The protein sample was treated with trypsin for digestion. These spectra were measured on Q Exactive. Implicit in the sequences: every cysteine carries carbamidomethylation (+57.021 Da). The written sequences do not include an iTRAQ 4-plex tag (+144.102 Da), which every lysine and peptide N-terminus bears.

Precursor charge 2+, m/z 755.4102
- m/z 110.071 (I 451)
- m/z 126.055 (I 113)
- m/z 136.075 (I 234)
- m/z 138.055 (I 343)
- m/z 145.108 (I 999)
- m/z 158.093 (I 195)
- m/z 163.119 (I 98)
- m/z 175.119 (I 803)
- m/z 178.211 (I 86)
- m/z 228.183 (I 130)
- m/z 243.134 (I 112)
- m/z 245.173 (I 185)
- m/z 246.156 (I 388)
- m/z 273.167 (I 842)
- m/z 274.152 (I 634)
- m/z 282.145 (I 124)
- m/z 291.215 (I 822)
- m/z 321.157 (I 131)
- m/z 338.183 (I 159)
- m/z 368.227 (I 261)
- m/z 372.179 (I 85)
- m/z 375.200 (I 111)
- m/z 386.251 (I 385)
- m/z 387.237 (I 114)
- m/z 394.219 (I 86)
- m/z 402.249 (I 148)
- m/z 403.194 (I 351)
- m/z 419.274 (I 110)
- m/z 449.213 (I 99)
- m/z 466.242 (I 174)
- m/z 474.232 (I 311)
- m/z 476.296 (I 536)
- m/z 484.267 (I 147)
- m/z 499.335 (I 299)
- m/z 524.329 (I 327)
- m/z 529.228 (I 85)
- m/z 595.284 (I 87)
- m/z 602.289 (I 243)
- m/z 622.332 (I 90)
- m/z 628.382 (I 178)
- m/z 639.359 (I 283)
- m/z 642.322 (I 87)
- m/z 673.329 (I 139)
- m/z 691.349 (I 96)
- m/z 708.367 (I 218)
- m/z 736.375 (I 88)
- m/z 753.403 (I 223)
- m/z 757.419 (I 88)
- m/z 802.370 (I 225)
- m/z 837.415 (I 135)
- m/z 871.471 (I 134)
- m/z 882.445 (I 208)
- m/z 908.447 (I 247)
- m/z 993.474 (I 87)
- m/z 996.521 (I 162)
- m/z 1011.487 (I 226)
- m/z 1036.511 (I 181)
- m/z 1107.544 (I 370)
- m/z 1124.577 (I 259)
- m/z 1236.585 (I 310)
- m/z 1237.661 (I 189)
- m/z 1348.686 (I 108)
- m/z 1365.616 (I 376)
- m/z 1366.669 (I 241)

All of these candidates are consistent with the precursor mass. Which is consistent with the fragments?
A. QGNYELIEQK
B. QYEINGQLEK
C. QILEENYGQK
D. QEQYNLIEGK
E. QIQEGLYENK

QILEENYGQK, labeled C. How many b and y ions does each candidate match? 4 for A, 3 for B, 15 for C, 3 for D and 6 for E.

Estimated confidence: 99%
Explained peaks: imm. Y = 136.075; intact tag = 145.108; a1 = 245.173; b1 = 273.167; y1 = 291.215; LEE internal = 372.179; b2 = 386.251; y2-NH3 = 402.249; y2 = 419.274; y3 = 476.296; b3 = 499.335; y4-NH3 = 622.332; b4 = 628.382; y4 = 639.359; y5-NH3 = 736.375; y5 = 753.403; b5 = 757.419; b6 = 871.471; y6 = 882.445; y7-H2O = 993.474; y7 = 1011.487; y8-NH3 = 1107.544; y8 = 1124.577; y9 = 1237.661